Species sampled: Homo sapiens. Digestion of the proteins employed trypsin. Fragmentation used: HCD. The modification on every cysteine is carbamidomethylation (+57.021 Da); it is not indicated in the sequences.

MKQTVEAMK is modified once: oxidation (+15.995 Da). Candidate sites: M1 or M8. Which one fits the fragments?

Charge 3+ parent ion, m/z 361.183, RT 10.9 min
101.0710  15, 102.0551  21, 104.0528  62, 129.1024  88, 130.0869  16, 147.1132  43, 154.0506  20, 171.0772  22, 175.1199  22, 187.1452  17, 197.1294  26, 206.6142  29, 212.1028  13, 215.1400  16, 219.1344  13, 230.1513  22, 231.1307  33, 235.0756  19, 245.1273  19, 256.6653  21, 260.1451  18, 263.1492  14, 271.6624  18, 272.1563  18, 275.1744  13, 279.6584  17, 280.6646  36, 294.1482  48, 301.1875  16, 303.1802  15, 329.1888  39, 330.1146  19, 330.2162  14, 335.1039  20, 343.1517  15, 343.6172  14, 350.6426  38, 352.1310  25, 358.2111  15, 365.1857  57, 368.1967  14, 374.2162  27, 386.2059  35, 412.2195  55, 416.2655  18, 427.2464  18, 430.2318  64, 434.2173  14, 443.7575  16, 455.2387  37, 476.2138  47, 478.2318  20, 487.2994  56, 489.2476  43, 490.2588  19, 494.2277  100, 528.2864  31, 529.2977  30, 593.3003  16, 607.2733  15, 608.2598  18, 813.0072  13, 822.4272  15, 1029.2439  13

site: M8 | peptide: MKQTVEAM(ox)K. Supporting ion data: y3 at 365.1857, b4 at 489.2476 and y4 at 494.2277. Fit: M8, not M1.

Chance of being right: 99%
Peak labels:
  101.0710 Q immonium
  102.0551 E immonium
  104.0528 M immonium
  129.1024 y1-18
  130.0869 y1-17
  147.1132 y1
  230.1513 y2-64
  245.1273 b4(2+)
  260.1451 b2
  294.1482 y2
  301.1875 y3-64
  358.2111 int. KQT
  365.1857 y3
  430.2318 y4-64
  476.2138 y4-18
  489.2476 b4
  494.2277 y4
  529.2977 y5-64
  593.3003 y5